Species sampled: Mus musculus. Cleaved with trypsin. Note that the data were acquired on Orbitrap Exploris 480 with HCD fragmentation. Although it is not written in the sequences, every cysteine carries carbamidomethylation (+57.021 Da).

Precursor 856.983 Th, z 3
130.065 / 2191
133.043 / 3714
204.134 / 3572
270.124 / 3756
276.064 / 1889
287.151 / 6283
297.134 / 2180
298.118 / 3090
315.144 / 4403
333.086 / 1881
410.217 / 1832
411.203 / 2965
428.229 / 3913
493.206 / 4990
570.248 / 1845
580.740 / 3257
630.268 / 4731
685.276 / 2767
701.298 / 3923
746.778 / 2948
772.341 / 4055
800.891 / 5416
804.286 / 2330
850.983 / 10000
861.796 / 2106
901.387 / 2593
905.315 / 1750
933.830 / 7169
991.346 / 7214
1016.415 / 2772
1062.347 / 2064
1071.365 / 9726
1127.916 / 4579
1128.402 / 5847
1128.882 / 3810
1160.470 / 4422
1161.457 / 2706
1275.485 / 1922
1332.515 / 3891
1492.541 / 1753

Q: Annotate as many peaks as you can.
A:
ion	m/z
y2 +GK	204.134
y4 +CE	493.206
y5 +H	630.268
y6 +A	701.298
y7 +A	772.341
y8 +E	901.387
y9 +D	1016.415
y11 +GS	1160.470
y11^2	580.740
y12 +D	1275.485
y13 +G	1332.515
y14 +C	1492.541
y14^2	746.778
y15^2 +D	804.286
y16^2 +D	861.796
y17^2 +S	905.315
y18^2 +G	933.830
y19^2 +D	991.346
y20^2 +C	1071.365
y21^2 +L	1127.916
b2 +QW	315.144
b3 +L	428.229
y20-18^2	1062.347
b2-18	297.134
b2-17	298.118
b3-18	410.217
b3-17	411.203
b4-18	570.248
b5-18	685.276
a2	287.151
precursor-18^3	850.983
int(CD)	276.064
int(CDG)	333.086
imm C(cam)	133.043

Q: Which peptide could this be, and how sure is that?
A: {"QWLCDGSDDCGDGSDEAAHCEGK": "near certain, 99%"}

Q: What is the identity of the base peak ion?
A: For m/z 850.983, the assignment is precursor-18^3: the whole peptide after loss of water.

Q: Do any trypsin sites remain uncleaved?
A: No.

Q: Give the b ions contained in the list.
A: b2 and b3.

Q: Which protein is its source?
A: Prolow-density lipoprotein receptor-related protein 1 (Lrp1, Q91ZX7), residues 2751 to 2773.